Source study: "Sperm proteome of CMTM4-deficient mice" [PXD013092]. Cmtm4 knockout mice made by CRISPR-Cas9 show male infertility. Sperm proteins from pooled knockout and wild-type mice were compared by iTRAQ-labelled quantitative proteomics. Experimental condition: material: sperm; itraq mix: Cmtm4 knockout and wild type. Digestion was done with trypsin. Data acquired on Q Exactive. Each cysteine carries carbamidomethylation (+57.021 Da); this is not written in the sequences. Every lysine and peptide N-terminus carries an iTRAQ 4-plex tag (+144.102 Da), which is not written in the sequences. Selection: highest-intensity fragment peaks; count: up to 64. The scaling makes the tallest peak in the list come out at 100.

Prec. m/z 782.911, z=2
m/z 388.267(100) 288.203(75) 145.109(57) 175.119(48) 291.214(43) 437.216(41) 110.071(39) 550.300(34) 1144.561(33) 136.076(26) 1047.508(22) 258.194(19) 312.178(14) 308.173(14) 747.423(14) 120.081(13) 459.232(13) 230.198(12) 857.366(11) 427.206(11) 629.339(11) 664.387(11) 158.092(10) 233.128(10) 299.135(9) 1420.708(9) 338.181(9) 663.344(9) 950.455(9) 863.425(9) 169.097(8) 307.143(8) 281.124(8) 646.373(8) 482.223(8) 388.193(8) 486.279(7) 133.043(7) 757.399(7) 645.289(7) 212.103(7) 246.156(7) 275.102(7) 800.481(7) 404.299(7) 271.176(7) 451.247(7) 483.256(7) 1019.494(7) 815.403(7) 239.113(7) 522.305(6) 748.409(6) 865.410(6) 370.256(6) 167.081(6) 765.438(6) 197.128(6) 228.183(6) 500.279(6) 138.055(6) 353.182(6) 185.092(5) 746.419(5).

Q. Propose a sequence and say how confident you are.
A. LYPPSAEYPDLR - 0.99

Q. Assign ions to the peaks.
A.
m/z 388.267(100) [none] 288.203(75) [y2+] 145.109(57) [whole tag] 175.119(48) [y1+] 291.214(43) [none] 437.216(41) [none] 110.071(39) [none] 550.300(34) [none] 1144.561(33) [y10+] 136.076(26) [immonium Y] 1047.508(22) [y9+] 258.194(19) [b1+] 312.178(14) [none] 308.173(14) [none] 747.423(14) [none] 120.081(13) [none] 459.232(13) [none] 230.198(12) [a1+] 857.366(11) [none] 427.206(11) [none] 629.339(11) [none] 664.387(11) [none] 158.092(10) [y1-NH3+] 233.128(10) [none] 299.135(9) [none] 1420.708(9) [none] 338.181(9) [none] 663.344(9) [y5+] 950.455(9) [y8+] 863.425(9) [y7+] 169.097(8) [none] 307.143(8) [none] 281.124(8) [none] 646.373(8) [none] 482.223(8) [int(PPSAE)] 388.193(8) [none] 486.279(7) [none] 133.043(7) [none] 757.399(7) [none] 645.289(7) [int(PPSAEY)] 212.103(7) [none] 246.156(7) [none] 275.102(7) [none] 800.481(7) [none] 404.299(7) [none] 271.176(7) [y2-NH3+] 451.247(7) [none] 483.256(7) [y4-NH3+] 1019.494(7) [none] 815.403(7) [none] 239.113(7) [none] 522.305(6) [none] 748.409(6) [none] 865.410(6) [none] 370.256(6) [none] 167.081(6) [none] 765.438(6) [none] 197.128(6) [none] 228.183(6) [none] 500.279(6) [y4+] 138.055(6) [none] 353.182(6) [int(PPSA)] 185.092(5) [none] 746.419(5) [none].

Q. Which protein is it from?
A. Creatine kinase U-type, mitochondrial (Ckmt1, P30275), residues 47 to 58.